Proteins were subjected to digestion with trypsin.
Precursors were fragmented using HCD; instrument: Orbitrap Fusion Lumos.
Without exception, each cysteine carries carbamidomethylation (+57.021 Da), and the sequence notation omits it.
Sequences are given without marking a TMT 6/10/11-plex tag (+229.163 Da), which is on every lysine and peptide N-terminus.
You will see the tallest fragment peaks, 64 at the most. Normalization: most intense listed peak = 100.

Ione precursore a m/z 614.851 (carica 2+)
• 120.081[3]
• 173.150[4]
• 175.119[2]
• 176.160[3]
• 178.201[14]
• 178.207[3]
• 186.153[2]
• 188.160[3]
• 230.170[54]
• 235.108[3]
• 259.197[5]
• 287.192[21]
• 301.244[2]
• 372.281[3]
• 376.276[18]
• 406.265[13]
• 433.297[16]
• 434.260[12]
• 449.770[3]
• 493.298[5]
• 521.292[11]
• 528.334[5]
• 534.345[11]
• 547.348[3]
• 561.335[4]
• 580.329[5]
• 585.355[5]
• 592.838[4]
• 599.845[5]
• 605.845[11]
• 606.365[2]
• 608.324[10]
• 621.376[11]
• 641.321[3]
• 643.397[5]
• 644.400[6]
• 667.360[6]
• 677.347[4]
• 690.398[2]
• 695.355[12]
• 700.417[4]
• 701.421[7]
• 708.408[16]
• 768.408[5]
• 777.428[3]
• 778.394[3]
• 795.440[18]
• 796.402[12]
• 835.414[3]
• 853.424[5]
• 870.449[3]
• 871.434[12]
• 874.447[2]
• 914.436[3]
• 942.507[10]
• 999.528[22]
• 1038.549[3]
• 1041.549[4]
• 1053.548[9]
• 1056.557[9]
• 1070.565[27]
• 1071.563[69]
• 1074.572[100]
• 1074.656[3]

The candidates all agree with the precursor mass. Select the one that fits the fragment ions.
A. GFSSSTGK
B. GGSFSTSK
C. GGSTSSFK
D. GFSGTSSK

Answer: A
Number of matched b and y ions: 14 for A, 4 for B, 4 for C and 8 for D.

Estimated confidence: 99%
Labelled peaks: immonium F at 120.081, cleaved tag at 230.170, a1 at 259.197, b1 at 287.192, y1 at 376.276, a2 at 406.265, y2 at 433.297, b2 at 434.260, a3 at 493.298, b3 at 521.292, y3 at 534.345, a4 at 580.329, parent-H2O^2+ at 605.845, b4 at 608.324, y4 at 621.376, a5 at 667.360, b5-H2O at 677.347, y5-H2O at 690.398, b5 at 695.355, y5 at 708.408, a6 at 768.408, y6-H2O at 777.428, b6-H2O at 778.394, y6 at 795.440, b6 at 796.402, b7-H2O at 835.414, b7 at 853.424, y7 at 942.507